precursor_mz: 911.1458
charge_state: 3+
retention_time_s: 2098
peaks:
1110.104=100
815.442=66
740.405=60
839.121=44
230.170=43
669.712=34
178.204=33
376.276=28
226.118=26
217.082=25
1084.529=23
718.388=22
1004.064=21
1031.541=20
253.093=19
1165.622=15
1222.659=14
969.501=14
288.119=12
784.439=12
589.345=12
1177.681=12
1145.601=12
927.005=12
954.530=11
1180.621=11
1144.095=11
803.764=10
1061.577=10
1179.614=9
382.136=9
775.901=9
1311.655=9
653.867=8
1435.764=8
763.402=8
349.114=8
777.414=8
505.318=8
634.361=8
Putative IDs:
1) TDAPQPDVK(+229.16)DEEGK(+229.16)EEEK(+229.16) (99%)
Modifications: a TMT 6/10/11-plex tag on K9, a TMT 6/10/11-plex tag on K14 and a TMT 6/10/11-plex tag on K18; Molecular formula: C108[13C]12H194N25[15N]3O43; Calculated monoisotopic mass: 2730.4168 Da; Bonds covered: 14 of 17; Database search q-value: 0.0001; Species: Mus musculus
Fragment annotation:
  376.276 y1
  505.318 y2
  634.361 y3
  763.402 y4
  1177.681 y6
  589.345 y6++
  653.867 y7++
  1435.764 y8
  718.388 y8++
  775.901 y9++
  954.530 y10++
  1004.064 y11++
  1061.577 y12++
  1110.104 y13++
  1222.659 y15++
  815.442 y15+++
  839.121 y16+++
  217.082 b2
  288.119 b3
  1165.622 y14-NH3++
  226.118 PQ internal
  784.439 PDVK(+229.16)D internal
  230.170 tag ion

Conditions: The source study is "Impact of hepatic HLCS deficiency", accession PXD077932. Material from Mus musculus was analysed. Sample conditions: run type: fraction series; material: liver; genotype: Hlcs floxed; time: 24 h fasted; tmt mix: eGFP-injected control and iCre-injected Hlcs liver knockout; fraction: 4. The digestion used trypsin. Instrument: Orbitrap Fusion Lumos; fragmentation: HCD.